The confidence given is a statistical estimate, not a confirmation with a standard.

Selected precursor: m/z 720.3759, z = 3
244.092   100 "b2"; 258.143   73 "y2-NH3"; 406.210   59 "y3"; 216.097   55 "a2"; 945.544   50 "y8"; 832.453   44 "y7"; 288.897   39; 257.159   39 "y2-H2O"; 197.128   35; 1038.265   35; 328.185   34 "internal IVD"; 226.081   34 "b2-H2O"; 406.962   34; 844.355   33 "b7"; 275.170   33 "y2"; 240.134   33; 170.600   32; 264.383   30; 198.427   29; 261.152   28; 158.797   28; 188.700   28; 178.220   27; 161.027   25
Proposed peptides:
1) NEVKEEDLKEIVDVLMQK (90%)
Modifications: none | Chemical formula: C93H159N23O33S | Mass error: -6.1 ppm | Intensity explained: 58% | Bonds covered: 6 of 17 | Protein match: ATPase/kinase involved in NAD metabolism-like protein (Fjoh_1586, A5FJJ4) | Order not fixed by the main ion series: N1-E2, V3-D7, L8-E10, V12-L15, Q17-K18

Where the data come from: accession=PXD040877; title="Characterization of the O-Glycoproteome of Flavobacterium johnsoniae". The material is from Flavobacterium johnsoniae UW101. Recorded for this sample: strain: UW101; material: soluble fraction; extract: SDS-PAGE gel bands, trypsin digest. Enzyme used for proteolysis: trypsin. The mass spectrometer was Orbitrap Fusion Lumos.